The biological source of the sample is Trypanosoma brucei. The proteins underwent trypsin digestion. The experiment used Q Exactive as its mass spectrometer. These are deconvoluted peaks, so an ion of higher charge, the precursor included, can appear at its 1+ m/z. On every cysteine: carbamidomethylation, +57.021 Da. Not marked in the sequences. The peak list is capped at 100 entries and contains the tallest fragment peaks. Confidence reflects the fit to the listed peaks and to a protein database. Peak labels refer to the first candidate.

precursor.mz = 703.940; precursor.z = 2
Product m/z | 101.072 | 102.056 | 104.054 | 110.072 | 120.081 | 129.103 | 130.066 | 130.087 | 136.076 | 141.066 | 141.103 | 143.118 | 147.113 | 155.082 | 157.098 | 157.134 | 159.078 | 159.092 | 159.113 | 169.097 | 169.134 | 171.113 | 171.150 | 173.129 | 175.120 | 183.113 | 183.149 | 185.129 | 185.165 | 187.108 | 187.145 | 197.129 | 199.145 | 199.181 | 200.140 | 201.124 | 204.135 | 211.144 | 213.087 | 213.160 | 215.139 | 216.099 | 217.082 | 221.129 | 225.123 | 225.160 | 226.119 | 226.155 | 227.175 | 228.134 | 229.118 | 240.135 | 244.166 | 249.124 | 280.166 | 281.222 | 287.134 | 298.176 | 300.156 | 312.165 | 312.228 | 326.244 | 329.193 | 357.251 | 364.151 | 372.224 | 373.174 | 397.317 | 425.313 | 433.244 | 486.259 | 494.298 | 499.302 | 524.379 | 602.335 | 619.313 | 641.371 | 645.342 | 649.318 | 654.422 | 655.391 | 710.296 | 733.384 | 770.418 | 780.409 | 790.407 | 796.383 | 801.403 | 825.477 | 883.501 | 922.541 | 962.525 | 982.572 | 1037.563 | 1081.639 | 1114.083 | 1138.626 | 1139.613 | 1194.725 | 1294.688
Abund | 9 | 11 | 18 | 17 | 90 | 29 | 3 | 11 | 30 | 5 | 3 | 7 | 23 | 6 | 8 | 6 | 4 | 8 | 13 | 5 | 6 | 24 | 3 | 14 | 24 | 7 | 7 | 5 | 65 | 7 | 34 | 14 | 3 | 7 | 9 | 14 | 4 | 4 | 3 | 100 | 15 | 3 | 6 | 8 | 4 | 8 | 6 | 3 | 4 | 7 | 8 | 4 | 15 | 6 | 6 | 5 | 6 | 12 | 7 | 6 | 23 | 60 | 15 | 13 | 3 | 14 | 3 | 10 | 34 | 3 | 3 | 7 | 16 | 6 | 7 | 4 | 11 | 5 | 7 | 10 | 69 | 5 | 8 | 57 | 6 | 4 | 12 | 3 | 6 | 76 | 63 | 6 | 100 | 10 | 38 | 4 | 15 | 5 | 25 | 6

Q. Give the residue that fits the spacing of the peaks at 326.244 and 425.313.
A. The spacing of 99.069 matches valine (V), whose residue mass is 99.068.

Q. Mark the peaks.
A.
* 175.120 = y1
* 329.193 = y3
* 499.302 = y5
* 655.391 = y7
* 770.418 = y8
* 883.501 = y9
* 982.572 = y10
* 1081.639 = y11
* 1194.725 = y12
* 213.160 = b2
* 326.244 = b3
* 425.313 = b4
* 524.379 = b5
* 312.165 = y3-NH3
* 185.165 = a2
* 397.317 = a4
* 129.103 = int GV-CO
* 143.118 = int GI-CO
* 155.082 = int GP
* 157.098 = int GV
* 171.113 = int GI
* 171.150 = int VV-CO
* 199.145 = int VV
* 201.124 = int LD-CO
* 228.134 = int GIG
* 229.118 = int LD
* 312.228 = int VLV

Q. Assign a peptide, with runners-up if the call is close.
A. LVLVVLDGVGIGPR (confidence 99%)

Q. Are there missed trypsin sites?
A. No.

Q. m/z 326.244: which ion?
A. mz=326.244; ion=b3; description=the first 3 residues (LVL), charge 1+

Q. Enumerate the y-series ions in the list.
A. y1, y3, y5, y7, y8, y9, y10, y11 and y12.